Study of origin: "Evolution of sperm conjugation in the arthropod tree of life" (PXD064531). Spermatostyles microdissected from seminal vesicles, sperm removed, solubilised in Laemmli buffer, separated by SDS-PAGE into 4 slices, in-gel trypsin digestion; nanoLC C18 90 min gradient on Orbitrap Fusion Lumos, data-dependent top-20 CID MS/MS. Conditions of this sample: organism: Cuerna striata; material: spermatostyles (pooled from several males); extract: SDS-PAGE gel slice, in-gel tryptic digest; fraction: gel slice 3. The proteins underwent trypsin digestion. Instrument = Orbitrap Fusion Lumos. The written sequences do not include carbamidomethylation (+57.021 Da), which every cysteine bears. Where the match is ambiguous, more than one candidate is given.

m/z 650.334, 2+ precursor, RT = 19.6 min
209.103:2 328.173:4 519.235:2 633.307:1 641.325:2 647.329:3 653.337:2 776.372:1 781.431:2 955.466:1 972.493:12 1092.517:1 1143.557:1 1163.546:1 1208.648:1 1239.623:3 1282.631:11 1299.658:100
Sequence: GGGRPVEKPCSR (0.90)
Matched intensity: 85% | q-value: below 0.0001 | Measured neutral mass: 1298.653 Da | Order not fixed by the main ion series: G1-R4, P5-V6, P9-R12
Interpreted peaks:
mz,ion
519.235,y4+
647.329,y5+
776.372,y6+
972.493,y8+
328.173,b4+
653.337,b7+
781.431,b8+
955.466,y8-NH3+
641.325,p-H2O++
1299.658,p+